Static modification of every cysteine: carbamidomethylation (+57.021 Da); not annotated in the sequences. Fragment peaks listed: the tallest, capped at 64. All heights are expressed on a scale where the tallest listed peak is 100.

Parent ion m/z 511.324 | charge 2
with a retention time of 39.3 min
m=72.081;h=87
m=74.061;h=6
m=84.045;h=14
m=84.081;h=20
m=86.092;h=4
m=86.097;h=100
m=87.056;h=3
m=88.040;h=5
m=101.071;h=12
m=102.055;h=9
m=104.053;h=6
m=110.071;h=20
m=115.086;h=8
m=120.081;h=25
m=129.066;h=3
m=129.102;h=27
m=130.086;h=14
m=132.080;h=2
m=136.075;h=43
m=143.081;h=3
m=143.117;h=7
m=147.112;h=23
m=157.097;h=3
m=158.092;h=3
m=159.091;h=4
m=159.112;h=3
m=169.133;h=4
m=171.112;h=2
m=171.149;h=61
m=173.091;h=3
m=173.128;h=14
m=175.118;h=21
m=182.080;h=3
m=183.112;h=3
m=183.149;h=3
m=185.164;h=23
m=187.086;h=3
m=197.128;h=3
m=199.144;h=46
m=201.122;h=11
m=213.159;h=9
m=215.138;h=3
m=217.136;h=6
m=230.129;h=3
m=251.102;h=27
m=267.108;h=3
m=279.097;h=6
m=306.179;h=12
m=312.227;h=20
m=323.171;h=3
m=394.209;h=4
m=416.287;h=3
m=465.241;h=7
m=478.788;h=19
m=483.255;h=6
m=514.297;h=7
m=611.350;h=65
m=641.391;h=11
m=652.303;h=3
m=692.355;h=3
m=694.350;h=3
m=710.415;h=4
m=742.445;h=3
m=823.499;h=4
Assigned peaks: immonium V at 72.081, immonium Q-NH3 at 84.045, immonium K-NH3 at 84.081, immonium L/I at 86.097, immonium Q at 101.071, int. AA-CO at 115.086, y1-H2O at 129.102, y1-NH3 at 130.086, int. AA at 143.081, y1 at 147.112, int. VP-CO at 169.133, a2 at 171.149, int. VL-CO at 185.164, int. VP at 197.128, b2 at 199.144, y2-NH3 at 201.122, int. VL at 213.159, y6^2 at 306.179, b3 at 312.227, int. PPQ at 323.171, int. PPQA at 394.209, y5 at 514.297, y6 at 611.350, y7 at 710.415, y8 at 823.499
Proposed peptide: VVLVPPQAAK
How sure: very high
PTMs: none | Formula: C48H84N12O12 | Intensity explained: 66% | Observed mass: 1020.633 Da | Order taken from the database: P6-A9

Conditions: The material is from Phaeocystis antarctica. The sample was digested using trypsin. The instrument used was Q Exactive.